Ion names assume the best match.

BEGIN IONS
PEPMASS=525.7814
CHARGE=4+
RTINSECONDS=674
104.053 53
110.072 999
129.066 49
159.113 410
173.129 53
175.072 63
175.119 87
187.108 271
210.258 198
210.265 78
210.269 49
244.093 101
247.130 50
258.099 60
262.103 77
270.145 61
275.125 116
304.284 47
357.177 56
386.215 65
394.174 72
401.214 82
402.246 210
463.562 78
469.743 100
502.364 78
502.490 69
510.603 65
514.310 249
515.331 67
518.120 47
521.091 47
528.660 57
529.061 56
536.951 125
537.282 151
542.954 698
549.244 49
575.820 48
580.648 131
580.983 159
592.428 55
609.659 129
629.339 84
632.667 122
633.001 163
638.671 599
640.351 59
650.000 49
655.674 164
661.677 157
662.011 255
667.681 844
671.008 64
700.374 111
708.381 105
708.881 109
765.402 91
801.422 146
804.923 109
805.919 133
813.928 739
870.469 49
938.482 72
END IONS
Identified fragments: 110.07: H immonium | 667.68: y18^3 | 813.93: y14^2 | 542.95: y14^3 | 638.67: y17^3 | 159.11: a2 | 187.11: b2 | 514.31: y4 | 580.98: y15^3+i | 801.42: y7 | 580.65: y15^3 | 609.66: y16^3 | 700.37: y6 | 804.92: y14-18^2 | 708.88: y12^2+i | 708.38: y12^2 | 244.09: internal-SSS-18 | 469.74: y8^2 | 765.40: y13^2 | 175.12: y1 | 629.34: y5 | 401.21: y7^2 | 262.10: internal-SSS | 938.48: y8 | 510.60: y13^3 | 386.22: y3 | 175.07: internal-SS | 870.47: y15^2 | 575.82: y10^2
Candidate: VSSSLPNHQVIHTADKPNR, 99%
Formula: C89H146N30O29
Monoisotopic mass: 2099.0872 Da
Explained intensity: 68%
Cleavages seen: 15 of 18
Taxon: Homo sapiens
Precursor neutral mass: 2099.096 Da

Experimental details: The sample analysed here came from Homo sapiens. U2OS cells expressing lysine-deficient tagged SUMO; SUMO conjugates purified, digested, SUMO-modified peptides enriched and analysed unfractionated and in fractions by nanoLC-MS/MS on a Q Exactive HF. Experimental condition: strain: U2OS; material: cells; method: Q Exactive HF; fraction: F5. The peptides result from digestion with trypsin. The peptide ions were fragmented by HCD.